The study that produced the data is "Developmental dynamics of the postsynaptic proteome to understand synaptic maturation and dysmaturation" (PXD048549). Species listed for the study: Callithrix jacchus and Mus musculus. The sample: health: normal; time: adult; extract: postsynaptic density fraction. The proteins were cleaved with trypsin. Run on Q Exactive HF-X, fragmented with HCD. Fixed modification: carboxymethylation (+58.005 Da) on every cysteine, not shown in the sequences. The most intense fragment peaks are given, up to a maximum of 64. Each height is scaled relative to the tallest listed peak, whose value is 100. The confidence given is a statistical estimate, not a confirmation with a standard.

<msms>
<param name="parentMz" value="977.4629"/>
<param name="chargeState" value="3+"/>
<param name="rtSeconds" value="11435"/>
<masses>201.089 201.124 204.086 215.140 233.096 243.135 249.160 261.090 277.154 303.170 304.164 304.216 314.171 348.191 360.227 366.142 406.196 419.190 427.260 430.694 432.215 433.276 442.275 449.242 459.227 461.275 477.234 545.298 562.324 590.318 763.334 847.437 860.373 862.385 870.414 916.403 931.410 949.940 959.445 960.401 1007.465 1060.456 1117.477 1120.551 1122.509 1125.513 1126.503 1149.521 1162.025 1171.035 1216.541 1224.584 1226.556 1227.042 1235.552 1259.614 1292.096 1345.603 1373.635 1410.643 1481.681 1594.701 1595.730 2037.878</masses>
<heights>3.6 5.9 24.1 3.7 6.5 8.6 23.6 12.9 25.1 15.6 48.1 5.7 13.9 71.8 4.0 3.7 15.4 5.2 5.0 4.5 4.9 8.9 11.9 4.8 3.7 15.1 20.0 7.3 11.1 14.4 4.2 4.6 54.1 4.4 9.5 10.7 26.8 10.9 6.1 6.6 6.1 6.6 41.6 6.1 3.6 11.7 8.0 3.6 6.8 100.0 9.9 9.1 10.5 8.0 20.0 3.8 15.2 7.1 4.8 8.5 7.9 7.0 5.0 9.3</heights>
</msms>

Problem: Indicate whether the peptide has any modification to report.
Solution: Modifications to report: none.

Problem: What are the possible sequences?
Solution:
- ALYLEPTEDRAPTQEVGEAPSQEDER (prob. 0.99)

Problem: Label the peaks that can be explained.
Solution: 201.089 is y3-H2O(2+); 215.140 is int(LE-CO); 243.135 is int(LE); 249.160 is int(LY-CO); 277.154 is int(LY); 304.164 is y2; 348.191 is b3; 406.196 is int(YLE); 419.190 is y3; 430.694 is y7(2+); 461.275 is b4; 562.324 is a5; 590.318 is b5; 763.334 is y6; 860.373 is y7; 931.410 is y8; 949.940 is y17(2+); 1007.465 is y18(2+); 1060.456 is y9; 1117.477 is y10; 1122.509 is y20(2+); 1162.025 is y21-H2O(2+); 1171.035 is y21(2+); 1216.541 is y11; 1226.556 is y22-H2O(2+); 1227.042 is y22-NH3(2+); 1235.552 is y22(2+); 1259.614 is b11; 1292.096 is y23(2+); 1345.603 is y12; 1373.635 is y24(2+)